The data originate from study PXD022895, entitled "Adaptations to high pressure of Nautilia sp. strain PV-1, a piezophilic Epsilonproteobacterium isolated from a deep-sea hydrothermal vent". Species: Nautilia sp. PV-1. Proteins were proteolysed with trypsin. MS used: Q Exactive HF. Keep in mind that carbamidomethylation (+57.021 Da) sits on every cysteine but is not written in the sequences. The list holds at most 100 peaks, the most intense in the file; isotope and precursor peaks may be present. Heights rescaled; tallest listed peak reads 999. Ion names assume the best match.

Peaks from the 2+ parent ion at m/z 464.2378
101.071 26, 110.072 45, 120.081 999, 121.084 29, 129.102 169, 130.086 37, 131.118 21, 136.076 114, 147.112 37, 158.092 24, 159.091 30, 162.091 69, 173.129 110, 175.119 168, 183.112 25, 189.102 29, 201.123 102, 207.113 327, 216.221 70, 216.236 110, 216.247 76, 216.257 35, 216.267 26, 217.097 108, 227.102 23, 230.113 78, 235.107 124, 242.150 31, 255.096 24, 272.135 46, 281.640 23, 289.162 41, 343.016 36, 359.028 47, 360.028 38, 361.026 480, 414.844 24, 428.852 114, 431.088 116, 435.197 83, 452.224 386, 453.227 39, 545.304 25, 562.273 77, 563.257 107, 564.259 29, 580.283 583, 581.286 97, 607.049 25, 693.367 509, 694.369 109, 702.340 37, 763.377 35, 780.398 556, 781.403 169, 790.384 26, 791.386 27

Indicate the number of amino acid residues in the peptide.
The peptide has 7 residues.

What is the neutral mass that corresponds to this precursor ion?
Mass (neutral) 926.461 Da, computed as (m/z − 1.00728) × 2.

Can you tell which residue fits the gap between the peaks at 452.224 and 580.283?
The spacing comes out at 128.059. That corresponds to glutamine (Q), residue mass 128.059.

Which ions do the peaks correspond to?
y1 +R 175.119, y2 +N 289.162, y3 +Y 452.224, y4 +Q 580.283, y5 +L 693.367, y6 +S 780.398, b2 +FS 235.107, y1-NH3 158.092, y2-NH3 272.135, y3-NH3 435.197, y4-H2O 562.273, y4-NH3 563.257, y6-NH3 763.377, b2-H2O 217.097, a2 207.113, internal SL-CO 173.129, internal SL-H2O 183.112, internal SL 201.123, internal LQ 242.150, imm(Q) 101.071, imm(F) 120.081, imm(Y) 136.076, imm(F) M+1 121.084, y3 M+1 453.227, y4-NH3 M+1 564.259, y4 M+1 581.286, y5 M+1 694.369, y6 M+1 781.403

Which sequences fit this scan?
FSLQYNR 0.99

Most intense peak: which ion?
The annotation at m/z 120.081 is imm(F), which stands for the immonium ion of phenylalanine.